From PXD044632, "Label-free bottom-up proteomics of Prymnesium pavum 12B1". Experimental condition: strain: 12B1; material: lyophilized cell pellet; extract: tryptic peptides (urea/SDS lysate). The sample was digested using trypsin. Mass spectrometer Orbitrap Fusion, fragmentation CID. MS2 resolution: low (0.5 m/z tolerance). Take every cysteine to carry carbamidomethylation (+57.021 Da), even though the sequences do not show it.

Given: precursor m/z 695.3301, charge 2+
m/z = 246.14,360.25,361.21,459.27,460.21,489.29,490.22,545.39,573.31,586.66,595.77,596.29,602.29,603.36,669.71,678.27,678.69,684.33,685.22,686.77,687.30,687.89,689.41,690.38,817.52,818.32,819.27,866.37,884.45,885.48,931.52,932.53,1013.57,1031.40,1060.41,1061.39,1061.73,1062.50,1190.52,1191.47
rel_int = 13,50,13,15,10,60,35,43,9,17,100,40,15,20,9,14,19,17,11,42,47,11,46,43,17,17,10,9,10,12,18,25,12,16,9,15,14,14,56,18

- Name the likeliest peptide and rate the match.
  TVEENQSLENAR (0.99)

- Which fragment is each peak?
  y2 at 246.14; y3 at 360.25; y4 at 489.29; y5 at 602.29; y6 at 689.41; y7 at 817.52; y8 at 931.52; y9 at 1060.41; y10++ at 595.77; b4 at 459.27; b5 at 573.31; b6-NH3 at 684.33; b8-NH3 at 884.45; b9-NH3 at 1013.57; a5 at 545.39; p-H2O++ at 686.77; p-NH3++ at 687.30; y3 M+1 at 361.21

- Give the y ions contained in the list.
  y2, y3, y4, y5, y6, y7, y8, y9 and y10.

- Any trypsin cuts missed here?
  There are none.

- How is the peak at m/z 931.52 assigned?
  The signal at m/z 931.52 corresponds to y8, namely the last 8 residues (NQSLENAR), charge 1+.